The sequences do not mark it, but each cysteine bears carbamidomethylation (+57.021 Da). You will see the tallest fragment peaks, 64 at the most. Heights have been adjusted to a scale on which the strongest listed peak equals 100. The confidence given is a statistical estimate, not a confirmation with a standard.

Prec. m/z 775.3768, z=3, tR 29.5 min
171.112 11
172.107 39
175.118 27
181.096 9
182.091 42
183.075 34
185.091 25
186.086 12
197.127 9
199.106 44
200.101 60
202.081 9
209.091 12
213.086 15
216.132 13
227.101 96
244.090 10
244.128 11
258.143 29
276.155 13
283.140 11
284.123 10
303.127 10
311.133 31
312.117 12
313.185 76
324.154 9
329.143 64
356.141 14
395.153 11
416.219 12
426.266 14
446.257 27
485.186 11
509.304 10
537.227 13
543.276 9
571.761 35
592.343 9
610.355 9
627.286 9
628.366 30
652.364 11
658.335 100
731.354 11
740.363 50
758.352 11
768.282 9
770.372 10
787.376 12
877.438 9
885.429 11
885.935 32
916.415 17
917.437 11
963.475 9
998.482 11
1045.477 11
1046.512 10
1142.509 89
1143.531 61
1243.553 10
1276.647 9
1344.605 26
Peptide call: QAEPEPSKITTPEEEPDAVEK (confidence 0.99)
Chemical formula: C99H158N24O40 | Monoisotopic mass: 2323.1067 Da | Bond coverage: 11 of 20 | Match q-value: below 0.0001 | Protein: TLDc domain-containing protein (PTTT1_LOCUS13515, A0A8J9X1U5) | Species: Phaeodactylum tricornutum | Measured neutral mass: 2323.109 Da | Stretches of unproven order: Q1-A2, P4-E5, P6-I9, P12-E13, P16-D17, A18-V19, E20-K21
Peak identities:
171.112,int. AV
172.107,a_2
181.096,int. TP-18
182.091,b_2-18
183.075,b_2-17
185.091,int. PS
199.106,int. TP
200.101,b_2
209.091,int. EP-18
213.086,int. PD
216.132,int. SK
227.101,int. EP
258.143,y_2-18
276.155,y_2
284.123,int. PDA
311.133,b_3-18
312.117,b_3-17
313.185,int. PSK
324.154,int. PEP
329.143,b_3
356.141,int. EPE
426.266,int. PSKI
446.257,y_4
485.186,int. PEEE
537.227,b_5-18
543.276,y_5-18
571.761,y_10^2+
652.364,int. PEPSKI
658.335,y_6
787.376,y_7
885.429,y_16^2+
916.415,y_8
963.475,b_9-17
998.482,y_18^2+
1142.509,y_10
1243.553,y_11
1344.605,y_12

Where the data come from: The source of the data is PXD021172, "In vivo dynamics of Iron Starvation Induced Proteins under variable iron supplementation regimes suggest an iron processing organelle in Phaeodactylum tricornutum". Sample from Phaeodactylum tricornutum. Experimental condition: material: cells. The digestion used trypsin. The mass spectrometer was Q Exactive Plus.